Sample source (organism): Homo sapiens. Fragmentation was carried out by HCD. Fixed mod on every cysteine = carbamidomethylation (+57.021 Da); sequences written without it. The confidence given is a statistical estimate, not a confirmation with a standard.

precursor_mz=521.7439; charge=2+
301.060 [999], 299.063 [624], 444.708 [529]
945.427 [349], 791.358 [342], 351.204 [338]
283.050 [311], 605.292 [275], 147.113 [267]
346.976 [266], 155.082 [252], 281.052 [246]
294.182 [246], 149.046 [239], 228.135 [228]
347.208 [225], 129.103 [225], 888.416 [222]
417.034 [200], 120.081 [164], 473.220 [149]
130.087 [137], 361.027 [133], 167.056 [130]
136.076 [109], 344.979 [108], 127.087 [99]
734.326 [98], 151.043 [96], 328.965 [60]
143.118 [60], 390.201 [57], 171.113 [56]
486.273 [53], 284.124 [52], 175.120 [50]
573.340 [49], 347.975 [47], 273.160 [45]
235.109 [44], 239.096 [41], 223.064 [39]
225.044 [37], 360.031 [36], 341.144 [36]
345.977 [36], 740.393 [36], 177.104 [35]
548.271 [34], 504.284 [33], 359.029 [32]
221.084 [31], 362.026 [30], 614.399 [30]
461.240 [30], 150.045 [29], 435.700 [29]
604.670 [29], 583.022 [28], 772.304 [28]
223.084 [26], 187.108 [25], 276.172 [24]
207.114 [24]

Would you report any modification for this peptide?
No, none to report.

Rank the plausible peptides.
PGPGEGSAGGEK, very strong, 99%

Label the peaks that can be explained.
  147.113 y1 +K
  390.201 y4 +GGE
  461.240 y5 +A
  548.271 y6 +S
  605.292 y7 +G
  734.326 y8 +E
  791.358 y9 +G
  888.416 y10 +P
  444.708 y10^2
  945.427 y11 +G
  473.220 y11^2
  155.082 b2 +PG
  129.103 y1-18
  130.087 y1-17
  435.700 y10-18^2
  127.087 a2
  284.124 int. PGE

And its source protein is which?
Transcription intermediary factor 1-beta (TRIM28, Q13263), residues 20 to 31.